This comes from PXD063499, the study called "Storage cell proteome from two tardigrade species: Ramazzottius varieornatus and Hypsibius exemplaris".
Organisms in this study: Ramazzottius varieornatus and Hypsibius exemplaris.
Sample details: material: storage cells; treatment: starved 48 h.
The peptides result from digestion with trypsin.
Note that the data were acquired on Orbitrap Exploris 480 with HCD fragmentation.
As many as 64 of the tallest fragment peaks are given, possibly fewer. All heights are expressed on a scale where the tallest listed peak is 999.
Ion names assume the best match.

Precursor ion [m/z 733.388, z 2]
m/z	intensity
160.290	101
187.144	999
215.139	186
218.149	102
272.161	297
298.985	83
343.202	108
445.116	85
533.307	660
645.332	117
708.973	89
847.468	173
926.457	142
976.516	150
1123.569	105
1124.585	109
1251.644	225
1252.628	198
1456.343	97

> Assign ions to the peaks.
y2 +AK 218.149
y5 +PAF 533.307
y8 +SNI 847.468
y9 +E 976.516
y10 +F 1123.569
y12 +GA 1251.644
b2 +TI 215.139
b3 +G 272.161
b4 +A 343.202
a2 187.144

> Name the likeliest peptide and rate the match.
TIGAFESNIPAFAK
ID confidence: firm, 99%

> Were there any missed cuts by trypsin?
No, none.

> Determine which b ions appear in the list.
b2, b3 and b4.